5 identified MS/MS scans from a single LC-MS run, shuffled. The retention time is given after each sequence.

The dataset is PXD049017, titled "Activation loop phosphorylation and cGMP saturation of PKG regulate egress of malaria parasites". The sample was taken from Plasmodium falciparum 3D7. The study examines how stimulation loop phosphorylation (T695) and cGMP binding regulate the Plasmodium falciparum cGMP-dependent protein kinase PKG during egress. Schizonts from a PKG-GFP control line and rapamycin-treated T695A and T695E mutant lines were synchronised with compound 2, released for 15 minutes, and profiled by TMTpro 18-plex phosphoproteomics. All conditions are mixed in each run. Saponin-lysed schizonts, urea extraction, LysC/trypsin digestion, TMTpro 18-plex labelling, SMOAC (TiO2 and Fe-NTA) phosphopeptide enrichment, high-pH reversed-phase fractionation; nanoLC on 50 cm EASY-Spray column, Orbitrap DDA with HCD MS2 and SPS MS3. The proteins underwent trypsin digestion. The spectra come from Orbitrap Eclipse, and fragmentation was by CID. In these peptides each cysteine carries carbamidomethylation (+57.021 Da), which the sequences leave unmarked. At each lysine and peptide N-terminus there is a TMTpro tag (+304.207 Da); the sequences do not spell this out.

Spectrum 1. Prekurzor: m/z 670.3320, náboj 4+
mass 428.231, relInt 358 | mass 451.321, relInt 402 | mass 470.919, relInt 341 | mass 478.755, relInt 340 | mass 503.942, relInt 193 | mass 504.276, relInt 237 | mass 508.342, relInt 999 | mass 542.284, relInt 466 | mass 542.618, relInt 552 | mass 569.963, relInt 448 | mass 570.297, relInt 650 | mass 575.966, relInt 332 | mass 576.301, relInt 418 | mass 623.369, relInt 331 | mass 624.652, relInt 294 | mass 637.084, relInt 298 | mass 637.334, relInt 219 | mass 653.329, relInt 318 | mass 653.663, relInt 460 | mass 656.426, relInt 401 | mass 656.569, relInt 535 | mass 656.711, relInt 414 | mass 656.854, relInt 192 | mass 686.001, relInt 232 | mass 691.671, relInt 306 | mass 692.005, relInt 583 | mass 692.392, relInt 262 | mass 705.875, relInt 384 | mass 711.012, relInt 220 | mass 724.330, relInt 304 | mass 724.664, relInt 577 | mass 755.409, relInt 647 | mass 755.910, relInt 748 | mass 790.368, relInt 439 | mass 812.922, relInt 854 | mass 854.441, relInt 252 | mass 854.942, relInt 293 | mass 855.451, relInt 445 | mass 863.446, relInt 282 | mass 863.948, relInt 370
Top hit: RNVNNEHELVDTYS(+79.97)DGK 0.99
Annotated peaks:
mass 428.231, relInt 358, ion y(5)-H3PO4^2 | mass 451.321, relInt 402, ion y(1) | mass 470.919, relInt 341, ion b(9)^3 | mass 478.755, relInt 340, ion y(6)-H3PO4^2 | mass 503.942, relInt 193, ion b(10)^3 | mass 504.276, relInt 237, ion b(10)^3 iso1 | mass 508.342, relInt 999, ion y(2) | mass 542.284, relInt 466, ion b(11)^3 | mass 542.618, relInt 552, ion b(11)^3 iso1 | mass 569.963, relInt 448, ion n/a | mass 570.297, relInt 650, ion n/a | mass 575.966, relInt 332, ion b(12)^3 | mass 576.301, relInt 418, ion b(7)-NH3^2 | mass 623.369, relInt 331, ion y(3) | mass 624.652, relInt 294, ion n/a | mass 637.084, relInt 298, ion n/a | mass 637.334, relInt 219, ion n/a | mass 653.329, relInt 318, ion n/a | mass 653.663, relInt 460, ion n/a | mass 656.426, relInt 401, ion n/a | mass 656.569, relInt 535, ion n/a | mass 656.711, relInt 414, ion n/a | mass 656.854, relInt 192, ion n/a | mass 686.001, relInt 232, ion n/a | mass 691.671, relInt 306, ion n/a | mass 692.005, relInt 583, ion n/a | mass 692.392, relInt 262, ion y(4)-H3PO4 | mass 705.875, relInt 384, ion b(9)^2 | mass 711.012, relInt 220, ion n/a | mass 724.330, relInt 304, ion b(15)^3 | mass 724.664, relInt 577, ion b(15)^3 iso1 | mass 755.409, relInt 647, ion b(10)^2 | mass 755.910, relInt 748, ion b(10)^2 iso1 | mass 790.368, relInt 439, ion y(4) | mass 812.922, relInt 854, ion b(11)^2 | mass 854.441, relInt 252, ion b(12)-H2O^2 | mass 854.942, relInt 293, ion b(12)-H2O^2 iso1 | mass 855.451, relInt 445, ion y(5)-H3PO4 | mass 863.446, relInt 282, ion b(12)^2 | mass 863.948, relInt 370, ion b(12)^2 iso1
tR = 54.1 min

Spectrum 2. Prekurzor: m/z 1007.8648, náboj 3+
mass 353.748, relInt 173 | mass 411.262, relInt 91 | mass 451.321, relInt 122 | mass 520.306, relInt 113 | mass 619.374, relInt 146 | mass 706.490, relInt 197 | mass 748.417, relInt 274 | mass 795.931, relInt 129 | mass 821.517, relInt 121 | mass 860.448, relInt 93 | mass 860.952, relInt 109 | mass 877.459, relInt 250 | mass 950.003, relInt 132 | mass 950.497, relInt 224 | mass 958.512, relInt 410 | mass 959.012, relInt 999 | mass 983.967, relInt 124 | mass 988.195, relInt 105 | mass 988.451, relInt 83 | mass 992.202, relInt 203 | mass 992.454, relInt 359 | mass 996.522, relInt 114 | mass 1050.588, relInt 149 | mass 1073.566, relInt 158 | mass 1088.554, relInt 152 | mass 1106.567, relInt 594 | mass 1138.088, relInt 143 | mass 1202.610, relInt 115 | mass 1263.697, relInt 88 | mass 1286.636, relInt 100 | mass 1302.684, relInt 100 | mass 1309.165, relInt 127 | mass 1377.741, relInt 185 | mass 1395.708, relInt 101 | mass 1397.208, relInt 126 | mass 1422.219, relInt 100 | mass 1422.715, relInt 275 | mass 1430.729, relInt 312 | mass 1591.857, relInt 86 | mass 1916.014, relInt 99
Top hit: TNVEETQPVENVNNVNDDVRK 0.99
Annotated peaks:
mass 353.748, relInt 173, ion y(3)^2 | mass 411.262, relInt 91, ion y(4)^2 | mass 451.321, relInt 122, ion y(1) | mass 520.306, relInt 113, ion b(2) | mass 619.374, relInt 146, ion b(3) | mass 706.490, relInt 197, ion y(3) | mass 748.417, relInt 274, ion b(4) | mass 795.931, relInt 129, ion y(11)^2 | mass 821.517, relInt 121, ion y(4) | mass 860.448, relInt 93, ion y(12)^2 | mass 860.952, relInt 109, ion y(12)^2 iso1 | mass 877.459, relInt 250, ion b(5) | mass 950.003, relInt 132, ion y(14)-NH3^2 | mass 950.497, relInt 224, ion y(14)-NH3^2 iso1 | mass 958.512, relInt 410, ion y(14)^2 | mass 959.012, relInt 999, ion n/a | mass 983.967, relInt 124, ion n/a | mass 988.195, relInt 105, ion n/a | mass 988.451, relInt 83, ion n/a | mass 992.202, relInt 203, ion n/a | mass 992.454, relInt 359, ion n/a | mass 996.522, relInt 114, ion n/a | mass 1050.588, relInt 149, ion y(6) | mass 1073.566, relInt 158, ion n/a | mass 1088.554, relInt 152, ion b(7)-H2O | mass 1106.567, relInt 594, ion b(7) | mass 1138.088, relInt 143, ion n/a | mass 1202.610, relInt 115, ion n/a | mass 1263.697, relInt 88, ion y(8) | mass 1286.636, relInt 100, ion n/a | mass 1302.684, relInt 100, ion b(9) | mass 1309.165, relInt 127, ion n/a | mass 1377.741, relInt 185, ion y(9) | mass 1395.708, relInt 101, ion n/a | mass 1397.208, relInt 126, ion n/a | mass 1422.219, relInt 100, ion n/a | mass 1422.715, relInt 275, ion n/a | mass 1430.729, relInt 312, ion n/a | mass 1591.857, relInt 86, ion n/a | mass 1916.014, relInt 99, ion y(14)
tR = 56.8 min

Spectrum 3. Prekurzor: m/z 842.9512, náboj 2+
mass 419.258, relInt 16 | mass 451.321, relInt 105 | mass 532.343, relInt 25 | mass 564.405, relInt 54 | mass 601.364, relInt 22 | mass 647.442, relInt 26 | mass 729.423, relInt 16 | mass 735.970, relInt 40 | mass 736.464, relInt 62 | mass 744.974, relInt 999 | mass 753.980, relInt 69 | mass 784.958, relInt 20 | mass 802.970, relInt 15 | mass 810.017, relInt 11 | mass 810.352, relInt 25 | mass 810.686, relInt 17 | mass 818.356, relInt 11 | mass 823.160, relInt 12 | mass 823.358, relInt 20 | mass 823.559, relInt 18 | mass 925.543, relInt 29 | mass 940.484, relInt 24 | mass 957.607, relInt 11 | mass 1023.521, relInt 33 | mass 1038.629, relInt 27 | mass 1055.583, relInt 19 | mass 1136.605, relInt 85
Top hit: NIS(+79.97)QIT(+79.97)IK 0.99
Annotated peaks:
mass 419.258, relInt 16, ion b(1) | mass 451.321, relInt 105, ion y(1) | mass 532.343, relInt 25, ion b(2) | mass 564.405, relInt 54, ion y(2) | mass 601.364, relInt 22, ion b(3)-H3PO4 | mass 647.442, relInt 26, ion y(3)-H3PO4 | mass 729.423, relInt 16, ion b(4)-H3PO4 | mass 735.970, relInt 40, ion n/a | mass 736.464, relInt 62, ion n/a | mass 744.974, relInt 999, ion n/a | mass 753.980, relInt 69, ion n/a | mass 784.958, relInt 20, ion n/a | mass 802.970, relInt 15, ion n/a | mass 810.017, relInt 11, ion n/a | mass 810.352, relInt 25, ion n/a | mass 810.686, relInt 17, ion n/a | mass 818.356, relInt 11, ion n/a | mass 823.160, relInt 12, ion n/a | mass 823.358, relInt 20, ion n/a | mass 823.559, relInt 18, ion n/a | mass 925.543, relInt 29, ion n/a | mass 940.484, relInt 24, ion b(5) | mass 957.607, relInt 11, ion n/a | mass 1023.521, relInt 33, ion b(6)-H3PO4 | mass 1038.629, relInt 27, ion n/a | mass 1055.583, relInt 19, ion y(6)-H3PO4 | mass 1136.605, relInt 85, ion b(7)-H3PO4
tR = 105.3 min

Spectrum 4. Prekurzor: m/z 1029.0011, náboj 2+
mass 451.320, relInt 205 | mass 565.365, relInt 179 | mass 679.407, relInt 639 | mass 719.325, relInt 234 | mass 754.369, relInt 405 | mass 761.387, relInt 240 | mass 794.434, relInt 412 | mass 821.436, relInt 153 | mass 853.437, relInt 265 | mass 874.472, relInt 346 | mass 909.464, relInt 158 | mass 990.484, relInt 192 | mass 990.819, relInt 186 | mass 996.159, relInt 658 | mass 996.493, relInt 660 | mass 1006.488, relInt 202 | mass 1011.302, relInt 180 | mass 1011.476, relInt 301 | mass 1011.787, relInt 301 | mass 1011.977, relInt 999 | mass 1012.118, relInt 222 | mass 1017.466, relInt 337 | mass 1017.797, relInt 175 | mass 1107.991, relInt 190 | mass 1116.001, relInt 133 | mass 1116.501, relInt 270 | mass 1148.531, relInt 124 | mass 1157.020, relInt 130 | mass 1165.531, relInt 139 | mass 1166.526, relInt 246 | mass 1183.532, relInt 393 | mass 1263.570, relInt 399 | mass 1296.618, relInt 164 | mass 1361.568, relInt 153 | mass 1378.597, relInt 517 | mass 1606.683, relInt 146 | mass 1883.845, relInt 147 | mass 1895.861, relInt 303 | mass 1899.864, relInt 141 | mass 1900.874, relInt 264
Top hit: NNNNICNDDNNK 0.99
Annotated peaks:
mass 451.320, relInt 205, ion y(1) | mass 565.365, relInt 179, ion y(2) | mass 679.407, relInt 639, ion y(3) | mass 719.325, relInt 234, ion n/a | mass 754.369, relInt 405, ion n/a | mass 761.387, relInt 240, ion b(4) | mass 794.434, relInt 412, ion y(4) | mass 821.436, relInt 153, ion n/a | mass 853.437, relInt 265, ion n/a | mass 874.472, relInt 346, ion b(5) | mass 909.464, relInt 158, ion y(5) | mass 990.484, relInt 192, ion n/a | mass 990.819, relInt 186, ion n/a | mass 996.159, relInt 658, ion n/a | mass 996.493, relInt 660, ion n/a | mass 1006.488, relInt 202, ion n/a | mass 1011.302, relInt 180, ion n/a | mass 1011.476, relInt 301, ion n/a | mass 1011.787, relInt 301, ion n/a | mass 1011.977, relInt 999, ion n/a | mass 1012.118, relInt 222, ion n/a | mass 1017.466, relInt 337, ion b(6)-NH3 | mass 1017.797, relInt 175, ion n/a | mass 1107.991, relInt 190, ion n/a | mass 1116.001, relInt 133, ion n/a | mass 1116.501, relInt 270, ion n/a | mass 1148.531, relInt 124, ion n/a | mass 1157.020, relInt 130, ion n/a | mass 1165.531, relInt 139, ion y(7)-H2O | mass 1166.526, relInt 246, ion n/a | mass 1183.532, relInt 393, ion y(7) | mass 1263.570, relInt 399, ion b(8) | mass 1296.618, relInt 164, ion y(8) | mass 1361.568, relInt 153, ion b(9)-NH3 | mass 1378.597, relInt 517, ion b(9) | mass 1606.683, relInt 146, ion b(11) | mass 1883.845, relInt 147, ion n/a | mass 1895.861, relInt 303, ion n/a | mass 1899.864, relInt 141, ion n/a | mass 1900.874, relInt 264, ion n/a
tR = 29.6 min

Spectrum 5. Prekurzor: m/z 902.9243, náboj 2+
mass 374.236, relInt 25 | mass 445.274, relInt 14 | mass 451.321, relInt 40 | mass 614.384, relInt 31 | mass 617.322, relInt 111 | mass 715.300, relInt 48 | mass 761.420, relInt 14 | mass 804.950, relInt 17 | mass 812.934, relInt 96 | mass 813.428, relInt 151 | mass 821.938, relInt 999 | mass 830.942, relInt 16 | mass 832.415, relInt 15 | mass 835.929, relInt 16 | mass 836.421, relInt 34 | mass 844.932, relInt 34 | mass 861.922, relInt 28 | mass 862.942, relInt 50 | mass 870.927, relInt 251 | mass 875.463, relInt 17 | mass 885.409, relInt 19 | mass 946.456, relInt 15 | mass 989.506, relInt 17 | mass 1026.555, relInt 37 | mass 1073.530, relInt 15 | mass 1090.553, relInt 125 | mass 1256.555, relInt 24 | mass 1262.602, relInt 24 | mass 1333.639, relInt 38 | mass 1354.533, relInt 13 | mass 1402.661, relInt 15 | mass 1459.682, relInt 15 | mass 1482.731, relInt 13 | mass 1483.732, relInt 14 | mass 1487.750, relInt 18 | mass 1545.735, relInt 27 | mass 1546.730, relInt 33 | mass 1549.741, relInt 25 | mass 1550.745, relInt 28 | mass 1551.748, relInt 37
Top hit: S(+79.97)AGDTNNM(+15.99)YK 0.99
Annotated peaks:
mass 374.236, relInt 25, ion n/a | mass 445.274, relInt 14, ion b(2)-H3PO4 | mass 451.321, relInt 40, ion y(1) | mass 614.384, relInt 31, ion y(2) | mass 617.322, relInt 111, ion b(4)-H3PO4 | mass 715.300, relInt 48, ion b(4) | mass 761.420, relInt 14, ion y(3) | mass 804.950, relInt 17, ion n/a | mass 812.934, relInt 96, ion n/a | mass 813.428, relInt 151, ion n/a | mass 821.938, relInt 999, ion n/a | mass 830.942, relInt 16, ion n/a | mass 832.415, relInt 15, ion b(6)-H3PO4 | mass 835.929, relInt 16, ion n/a | mass 836.421, relInt 34, ion n/a | mass 844.932, relInt 34, ion n/a | mass 861.922, relInt 28, ion n/a | mass 862.942, relInt 50, ion n/a | mass 870.927, relInt 251, ion precursor-CH4SO^2 | mass 875.463, relInt 17, ion y(4) | mass 885.409, relInt 19, ion n/a | mass 946.456, relInt 15, ion b(7)-H3PO4 | mass 989.506, relInt 17, ion y(5) | mass 1026.555, relInt 37, ion y(6)-CH4SO | mass 1073.530, relInt 15, ion y(6)-NH3 | mass 1090.553, relInt 125, ion y(6) | mass 1256.555, relInt 24, ion b(9)-H3PO4 | mass 1262.602, relInt 24, ion y(8) | mass 1333.639, relInt 38, ion y(9) | mass 1354.533, relInt 13, ion b(9) | mass 1402.661, relInt 15, ion n/a | mass 1459.682, relInt 15, ion n/a | mass 1482.731, relInt 13, ion n/a | mass 1483.732, relInt 14, ion n/a | mass 1487.750, relInt 18, ion n/a | mass 1545.735, relInt 27, ion n/a | mass 1546.730, relInt 33, ion n/a | mass 1549.741, relInt 25, ion n/a | mass 1550.745, relInt 28, ion n/a | mass 1551.748, relInt 37, ion n/a
tR = 41.9 min